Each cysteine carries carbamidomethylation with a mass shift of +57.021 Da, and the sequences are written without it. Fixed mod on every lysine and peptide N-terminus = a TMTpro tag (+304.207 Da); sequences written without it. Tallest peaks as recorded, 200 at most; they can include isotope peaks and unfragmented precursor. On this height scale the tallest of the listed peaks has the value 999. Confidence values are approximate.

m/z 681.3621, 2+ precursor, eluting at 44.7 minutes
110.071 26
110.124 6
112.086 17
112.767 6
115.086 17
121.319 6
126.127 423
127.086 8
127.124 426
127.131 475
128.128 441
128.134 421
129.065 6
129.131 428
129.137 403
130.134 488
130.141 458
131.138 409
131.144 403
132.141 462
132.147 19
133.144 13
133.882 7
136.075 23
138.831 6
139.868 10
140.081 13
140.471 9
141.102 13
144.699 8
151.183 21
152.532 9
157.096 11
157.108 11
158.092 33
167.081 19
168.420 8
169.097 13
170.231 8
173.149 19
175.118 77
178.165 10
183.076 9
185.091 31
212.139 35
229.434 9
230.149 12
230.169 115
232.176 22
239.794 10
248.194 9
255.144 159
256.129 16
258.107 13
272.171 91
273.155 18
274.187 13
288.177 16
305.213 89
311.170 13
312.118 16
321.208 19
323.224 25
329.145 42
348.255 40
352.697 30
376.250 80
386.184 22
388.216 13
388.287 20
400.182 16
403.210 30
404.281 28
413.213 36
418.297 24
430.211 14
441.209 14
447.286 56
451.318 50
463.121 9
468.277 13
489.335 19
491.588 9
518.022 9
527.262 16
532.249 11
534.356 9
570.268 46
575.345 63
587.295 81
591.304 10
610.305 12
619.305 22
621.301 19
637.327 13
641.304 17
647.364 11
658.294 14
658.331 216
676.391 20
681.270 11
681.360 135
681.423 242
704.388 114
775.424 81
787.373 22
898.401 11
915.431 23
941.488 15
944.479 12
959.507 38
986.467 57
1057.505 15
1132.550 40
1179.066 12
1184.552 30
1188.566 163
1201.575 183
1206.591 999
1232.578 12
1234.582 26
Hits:
1. AAQEAPSMPR (almost certain)
Mods: only the fixed ones | Monoisotopic mass: 1360.7094 Da | Share of listed intensity explained: 71% | Cleavages seen: 8 of 9 | Species: Mus musculus | Neutral mass: 1360.710 Da
Fragment annotation: imm(R-NH3) 112.09; reporter 126.13; reporter 127.12; reporter 127.13; reporter 128.13; reporter 128.13; reporter 129.13; reporter 129.14; reporter 130.13; reporter 130.14; reporter 131.14; reporter 131.14; reporter 132.14; reporter 132.15; reporter 133.14; y1-H2O 157.11; y1-NH3 158.09; y1 175.12; y2-NH3 255.14; APS internal 256.13; y2 272.17; intact tag 305.21; AQE internal 329.15; a1 348.26; b1 376.25; y3-NH3 386.18; AQEA internal 400.18; y3 403.21; b2 447.29; y5-NH3 570.27; b3 575.35; y5 587.30; y6-NH3 641.30; y6 658.33; a4 676.39; precursor++ 681.36; b4 704.39; b5 775.42; y7 787.37; y8-NH3 898.40; y8 915.43; b7 959.51; y9 986.47

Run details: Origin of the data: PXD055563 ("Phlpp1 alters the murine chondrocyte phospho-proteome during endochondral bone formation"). Species: Mus musculus. Sample conditions: material: chondrocytes; extract: total protein (unenriched); fraction: 05. The protein sample was treated with trypsin for digestion. Mass spectrometer used: Orbitrap Fusion Lumos.